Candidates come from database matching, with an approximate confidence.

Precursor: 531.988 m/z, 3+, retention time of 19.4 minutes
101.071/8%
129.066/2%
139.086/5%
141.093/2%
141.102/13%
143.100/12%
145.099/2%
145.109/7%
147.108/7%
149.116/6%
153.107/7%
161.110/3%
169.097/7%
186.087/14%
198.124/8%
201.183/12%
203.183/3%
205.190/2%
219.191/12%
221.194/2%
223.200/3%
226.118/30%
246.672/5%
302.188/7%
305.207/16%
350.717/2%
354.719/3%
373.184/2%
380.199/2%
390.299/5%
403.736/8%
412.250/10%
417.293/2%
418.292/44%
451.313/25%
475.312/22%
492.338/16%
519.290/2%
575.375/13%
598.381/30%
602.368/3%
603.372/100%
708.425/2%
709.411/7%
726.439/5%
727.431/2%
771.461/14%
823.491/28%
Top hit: (itraq8)-IGQPAPQFK(itraq8), firm
Modified residues: an iTRAQ 8-plex tag on the N-terminus and an iTRAQ 8-plex tag on K9; Theoretical neutral mass: 1592.9500 Da; Share of listed intensity explained: 73%; Bond coverage: 7 of 8; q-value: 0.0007; Protein's organism: Ctenopharyngodon idella; Precursor neutral mass: 1592.942 Da; Order taken from the database: P4-A5
Annotated peaks:
  451.31 y1 +K(itraq8)
  598.38 y2 +F
  726.44 y3 +Q
  823.49 y4 +P
  412.25 y4++
  418.29 b1 +(itraq8)-I
  475.31 b2 +G
  603.37 b3 +Q
  771.46 b5 +PA
  708.43 y3-H2O
  709.41 y3-NH3
  403.74 y4-NH3++
  390.30 a1
  575.38 a3
  141.10 internal PA-CO
  169.10 internal PA
  186.09 internal GQ
  198.12 internal QP-CO
  226.12 internal QP
  373.18 internal PQF
  101.07 Imm-Q

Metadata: Proteins were digested with trypsin. Acquisition instrument: Q Exactive.